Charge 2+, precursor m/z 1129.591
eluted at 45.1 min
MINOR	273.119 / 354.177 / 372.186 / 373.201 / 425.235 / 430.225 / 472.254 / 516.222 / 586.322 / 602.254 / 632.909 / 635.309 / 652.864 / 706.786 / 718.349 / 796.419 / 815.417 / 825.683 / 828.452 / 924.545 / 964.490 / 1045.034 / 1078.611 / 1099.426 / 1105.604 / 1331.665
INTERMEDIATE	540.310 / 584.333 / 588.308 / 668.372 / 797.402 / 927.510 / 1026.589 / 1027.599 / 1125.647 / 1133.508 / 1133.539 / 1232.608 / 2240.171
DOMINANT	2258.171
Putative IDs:
- VANSVLTELVVTDSIEASDPAK | 0.90
Mods: none
Formula: C97H164N24O37
Bonds covered: 7 of 21
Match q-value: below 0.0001
Organism: Caulobacter vibrioides
Precursor neutral mass: 2257.167 Da
Fragment assignments: 273.119 -> int ANS; 354.177 -> b4-18; 372.186 -> b4; 430.225 -> y4; 584.333 -> b6; 588.308 -> y6; 668.372 -> b7-17; 796.419 -> b8-18; 797.402 -> b8-17; 927.510 -> b9; 1026.589 -> b10; 1027.599 -> b10 13C; 1125.647 -> b11; 1133.539 -> y11; 1232.608 -> y12; 1331.665 -> y13; 2258.171 -> precursor

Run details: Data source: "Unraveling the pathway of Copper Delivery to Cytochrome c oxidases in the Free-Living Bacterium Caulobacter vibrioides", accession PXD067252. Source organism: Caulobacter vibrioides NA1000. Experimental condition: strain: NA1000; material: whole cells. Protease for the digest: trypsin. The instrument in this experiment was timsTOF Pro.